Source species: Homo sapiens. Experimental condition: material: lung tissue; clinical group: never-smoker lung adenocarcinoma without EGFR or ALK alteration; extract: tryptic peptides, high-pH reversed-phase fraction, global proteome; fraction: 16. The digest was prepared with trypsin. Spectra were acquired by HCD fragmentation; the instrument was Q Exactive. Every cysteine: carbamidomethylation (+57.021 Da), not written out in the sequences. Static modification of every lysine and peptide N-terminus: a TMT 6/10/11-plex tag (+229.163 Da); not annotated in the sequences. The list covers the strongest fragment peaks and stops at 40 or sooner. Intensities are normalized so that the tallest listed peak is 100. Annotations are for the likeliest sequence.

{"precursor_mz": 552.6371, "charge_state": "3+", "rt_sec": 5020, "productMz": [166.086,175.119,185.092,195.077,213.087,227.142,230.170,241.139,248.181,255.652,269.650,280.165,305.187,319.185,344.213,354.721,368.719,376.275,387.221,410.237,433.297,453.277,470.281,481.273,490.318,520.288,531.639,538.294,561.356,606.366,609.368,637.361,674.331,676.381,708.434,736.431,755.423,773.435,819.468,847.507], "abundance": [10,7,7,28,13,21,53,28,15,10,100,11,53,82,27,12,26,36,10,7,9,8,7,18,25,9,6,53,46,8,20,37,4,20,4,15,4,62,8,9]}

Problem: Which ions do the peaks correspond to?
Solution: 376.275 y1; 490.318 y2; 561.356 y3; 676.381 y4; 773.435 y5; 387.221 y5^2; 344.213 b1; 481.273 b2; 241.139 b2^2; 538.294 b3; 269.650 b3^2; 637.361 b4; 319.185 b4^2; 736.431 b5; 368.719 b5^2; 755.423 y5-H2O; 819.468 b6-CH4SO; 453.277 a2; 609.368 a4; 708.434 a5; 185.092 int. PD-CO; 213.087 int. PD; 230.170 whole tag

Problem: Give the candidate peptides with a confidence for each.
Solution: NHGVVM[Oxidation]PDANK, probability 99%